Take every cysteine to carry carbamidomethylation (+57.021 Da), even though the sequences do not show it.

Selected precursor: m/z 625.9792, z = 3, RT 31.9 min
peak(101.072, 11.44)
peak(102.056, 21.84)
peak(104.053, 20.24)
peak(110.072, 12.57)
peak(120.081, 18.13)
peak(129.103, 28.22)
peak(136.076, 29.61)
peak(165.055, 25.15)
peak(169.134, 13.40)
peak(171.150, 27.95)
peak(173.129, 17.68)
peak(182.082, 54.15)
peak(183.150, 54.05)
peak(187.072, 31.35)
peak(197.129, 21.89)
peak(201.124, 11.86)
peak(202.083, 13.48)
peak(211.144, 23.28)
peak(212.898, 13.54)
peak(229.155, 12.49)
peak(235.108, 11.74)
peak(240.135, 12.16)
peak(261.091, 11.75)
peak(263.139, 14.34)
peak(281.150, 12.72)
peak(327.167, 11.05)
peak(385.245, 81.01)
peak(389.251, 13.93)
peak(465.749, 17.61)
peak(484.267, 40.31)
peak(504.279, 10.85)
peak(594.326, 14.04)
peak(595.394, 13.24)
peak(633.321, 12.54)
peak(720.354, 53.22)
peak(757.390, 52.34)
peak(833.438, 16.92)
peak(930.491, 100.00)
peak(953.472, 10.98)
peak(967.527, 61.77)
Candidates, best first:
  NSVTGVQMEPLSEDTLR | 0.90
Modifications: none
Molecular formula: C77H130N22O30S
Observed mass: 1874.916 Da
Fragment ions: [(101.072, "Imm-Q"), (102.056, "Imm-E"), (104.053, "Imm-M"), (202.083, "b2"), (389.251, "y3"), (465.749, "y8^2+"), (504.279, "y4"), (633.321, "y5"), (720.354, "y6"), (833.438, "y7"), (930.491, "y8")]

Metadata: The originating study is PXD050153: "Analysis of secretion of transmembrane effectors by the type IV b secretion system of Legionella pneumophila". The sample originates from Legionella pneumophila. Digestion: trypsin. Spectra were recorded on Q Exactive using HCD fragmentation.